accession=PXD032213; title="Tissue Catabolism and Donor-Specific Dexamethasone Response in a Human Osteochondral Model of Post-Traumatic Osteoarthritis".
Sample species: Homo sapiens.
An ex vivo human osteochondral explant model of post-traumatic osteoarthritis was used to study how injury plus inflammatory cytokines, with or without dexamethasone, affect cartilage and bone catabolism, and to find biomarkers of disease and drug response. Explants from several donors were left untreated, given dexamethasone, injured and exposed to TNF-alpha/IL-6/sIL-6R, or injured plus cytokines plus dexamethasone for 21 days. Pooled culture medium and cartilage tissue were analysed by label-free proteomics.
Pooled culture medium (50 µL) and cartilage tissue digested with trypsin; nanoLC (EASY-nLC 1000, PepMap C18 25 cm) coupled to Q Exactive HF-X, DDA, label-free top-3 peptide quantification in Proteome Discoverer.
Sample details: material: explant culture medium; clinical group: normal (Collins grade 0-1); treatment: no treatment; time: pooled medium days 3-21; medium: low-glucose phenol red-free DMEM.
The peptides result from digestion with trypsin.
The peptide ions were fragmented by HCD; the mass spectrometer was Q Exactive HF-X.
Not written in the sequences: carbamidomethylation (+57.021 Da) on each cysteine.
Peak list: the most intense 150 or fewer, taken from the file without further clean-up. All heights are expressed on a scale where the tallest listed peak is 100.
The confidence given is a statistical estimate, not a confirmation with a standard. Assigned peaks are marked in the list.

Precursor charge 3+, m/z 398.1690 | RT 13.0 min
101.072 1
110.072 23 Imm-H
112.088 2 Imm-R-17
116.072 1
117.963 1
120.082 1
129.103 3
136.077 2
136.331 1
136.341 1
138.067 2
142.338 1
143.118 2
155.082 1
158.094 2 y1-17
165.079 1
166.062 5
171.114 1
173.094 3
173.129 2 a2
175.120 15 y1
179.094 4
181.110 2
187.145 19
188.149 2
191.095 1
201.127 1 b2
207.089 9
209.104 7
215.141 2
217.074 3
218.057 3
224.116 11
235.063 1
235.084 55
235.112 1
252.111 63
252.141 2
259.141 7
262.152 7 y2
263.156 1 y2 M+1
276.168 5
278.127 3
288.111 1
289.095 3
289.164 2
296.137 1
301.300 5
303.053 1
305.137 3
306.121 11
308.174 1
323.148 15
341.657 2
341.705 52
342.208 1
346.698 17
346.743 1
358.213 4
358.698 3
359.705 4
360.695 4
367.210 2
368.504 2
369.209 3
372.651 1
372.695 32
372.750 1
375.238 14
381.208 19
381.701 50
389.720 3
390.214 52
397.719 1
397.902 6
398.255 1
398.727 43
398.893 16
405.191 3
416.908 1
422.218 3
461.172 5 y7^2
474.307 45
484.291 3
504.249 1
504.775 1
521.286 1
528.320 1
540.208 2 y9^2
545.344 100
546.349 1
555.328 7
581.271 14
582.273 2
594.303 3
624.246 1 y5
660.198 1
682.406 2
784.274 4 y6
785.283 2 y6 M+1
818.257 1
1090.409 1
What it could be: {"LSAHCSCDSR": 0.90}
Calculated mass: 1191.4761 Da
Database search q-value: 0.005
Protein: Transforming growth factor beta-1 proprotein (TGFB1, P01137)
Protein's organism: Homo sapiens
Order not shown by the fragments: S6-D8